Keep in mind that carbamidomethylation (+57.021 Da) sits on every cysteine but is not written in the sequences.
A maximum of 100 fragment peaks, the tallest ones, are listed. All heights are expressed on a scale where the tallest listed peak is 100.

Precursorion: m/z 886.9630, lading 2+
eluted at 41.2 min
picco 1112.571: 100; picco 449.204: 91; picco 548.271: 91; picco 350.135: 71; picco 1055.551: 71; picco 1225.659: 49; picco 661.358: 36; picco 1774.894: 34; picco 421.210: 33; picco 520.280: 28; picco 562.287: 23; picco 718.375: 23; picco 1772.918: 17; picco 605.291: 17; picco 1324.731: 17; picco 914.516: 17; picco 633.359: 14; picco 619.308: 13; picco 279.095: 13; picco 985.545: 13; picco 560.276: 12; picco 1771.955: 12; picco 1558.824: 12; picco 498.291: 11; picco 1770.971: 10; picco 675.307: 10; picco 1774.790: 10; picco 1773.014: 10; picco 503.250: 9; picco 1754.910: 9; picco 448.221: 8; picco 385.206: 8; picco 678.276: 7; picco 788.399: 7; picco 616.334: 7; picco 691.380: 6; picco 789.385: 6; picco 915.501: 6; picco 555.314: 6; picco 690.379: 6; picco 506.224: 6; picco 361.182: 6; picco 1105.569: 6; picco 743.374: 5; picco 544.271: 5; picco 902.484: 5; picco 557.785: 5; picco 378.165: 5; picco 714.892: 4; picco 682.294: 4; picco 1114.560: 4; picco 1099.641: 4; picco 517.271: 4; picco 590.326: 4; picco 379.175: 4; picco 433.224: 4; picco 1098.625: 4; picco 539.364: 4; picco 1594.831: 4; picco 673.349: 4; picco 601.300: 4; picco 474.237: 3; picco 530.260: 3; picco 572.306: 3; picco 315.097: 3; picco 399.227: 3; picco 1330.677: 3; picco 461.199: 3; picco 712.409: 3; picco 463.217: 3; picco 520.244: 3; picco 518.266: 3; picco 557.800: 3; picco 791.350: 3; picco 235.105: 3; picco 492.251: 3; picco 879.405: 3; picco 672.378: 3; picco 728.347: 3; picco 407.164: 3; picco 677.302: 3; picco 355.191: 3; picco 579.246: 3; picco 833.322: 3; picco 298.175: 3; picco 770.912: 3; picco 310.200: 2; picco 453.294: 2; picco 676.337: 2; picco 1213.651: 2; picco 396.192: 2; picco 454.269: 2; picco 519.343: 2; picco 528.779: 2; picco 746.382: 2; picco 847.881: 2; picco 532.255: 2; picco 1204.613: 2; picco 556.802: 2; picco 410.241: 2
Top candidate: AYDVVIGPGLLDQAGER (confident)
Matched intensity: 63%; Backbone bonds with an ion: 10 of 16; Taxon: Caulobacter vibrioides; Precursor neutral mass: 1771.911 Da; Residues whose order the peaks leave open: A1-Y2, P8-L10, Q13-A14, G15-R17
Assigned peaks: 1112.571: y11, 449.204: b4, 548.271: b5, 350.135: b3, 1055.551: y10, 1225.659: y12, 661.358: b6, 421.210: a4, 520.280: a5, 718.375: b7, 1772.918: precursor, 1324.731: y13, 633.359: a6, 985.545: b10, 560.276: y5, 675.307: y6, 788.399: y7, 690.379: a7, 361.182: y3, 378.165: int(YDV), 1098.625: b11, 530.260: b5-H2O, 399.227: int(GLLD), 712.409: y14++, 235.105: b2, 1213.651: b12

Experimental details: Organism: Caulobacter vibrioides NA1000. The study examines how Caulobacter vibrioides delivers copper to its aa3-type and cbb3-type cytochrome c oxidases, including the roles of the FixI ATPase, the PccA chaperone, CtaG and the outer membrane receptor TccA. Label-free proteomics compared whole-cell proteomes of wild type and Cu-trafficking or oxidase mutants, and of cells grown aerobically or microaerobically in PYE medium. The sample: strain: NA1000; material: whole cells. Protease for the digest: trypsin. Analysis was carried out on timsTOF Pro.